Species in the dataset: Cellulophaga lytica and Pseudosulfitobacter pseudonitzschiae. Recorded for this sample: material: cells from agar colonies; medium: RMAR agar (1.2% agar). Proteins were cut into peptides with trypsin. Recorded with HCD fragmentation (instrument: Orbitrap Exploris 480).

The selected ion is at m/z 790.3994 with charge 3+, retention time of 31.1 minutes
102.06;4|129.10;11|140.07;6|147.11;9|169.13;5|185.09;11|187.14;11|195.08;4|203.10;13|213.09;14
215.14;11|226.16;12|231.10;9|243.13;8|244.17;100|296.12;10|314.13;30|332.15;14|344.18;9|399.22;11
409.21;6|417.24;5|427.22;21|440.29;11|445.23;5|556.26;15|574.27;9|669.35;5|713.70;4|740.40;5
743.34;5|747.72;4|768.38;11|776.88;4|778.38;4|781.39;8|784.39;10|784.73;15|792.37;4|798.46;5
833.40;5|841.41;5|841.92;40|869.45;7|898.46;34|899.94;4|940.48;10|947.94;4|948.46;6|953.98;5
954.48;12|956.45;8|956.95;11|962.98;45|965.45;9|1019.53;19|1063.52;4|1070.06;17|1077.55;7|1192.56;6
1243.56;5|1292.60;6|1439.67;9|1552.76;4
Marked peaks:
mz,ion
102.06,a1
129.10,y1-18
147.11,y1
187.14,TL-28 internal
203.10,a2
213.09,b2-18
215.14,TL internal
226.16,y2-18
231.10,b2
243.13,LE internal
244.17,y2
314.13,b3-18
332.15,b3
344.18,TLE internal
417.24,a4
427.22,b4-18
440.29,y4
445.23,b4
556.26,b5-18
574.27,b5
669.35,b6-18
713.70,y18^3+
740.40,y6
768.38,y13^2+
784.39,precursor-18^3+
784.73,precursor-17^3+
833.40,y14-17^2+
841.92,y14^2+
869.45,y7
898.46,y15^2+
953.98,y16-18^2+
954.48,y16-17^2+
956.45,b16-18^2+
956.95,b16-18^2+ M+1
962.98,y16^2+
965.45,b16^2+
1019.53,y17^2+
1063.52,b18^2+
1070.06,y18^2+
1077.55,y9
Possible sequences:
  ETTLEIFNTKDHAEWNPVPK [99%]
Modifications: none; Formula: C107H161N27O34; Precursor error: +2.7 ppm; Bond coverage: 12 of 19; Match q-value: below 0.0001; Protein match: 4Fe-4S ferredoxin iron-sulfur binding domain-containing protein (Celly_1857, F0RCI3); Position in protein: 726-745; Taxon: Cellulophaga lytica; Precursor neutral mass: 2368.176 Da; Stretches of unproven order: E1-T2, N8-D11, H12-A13, W15-N16, P17-V18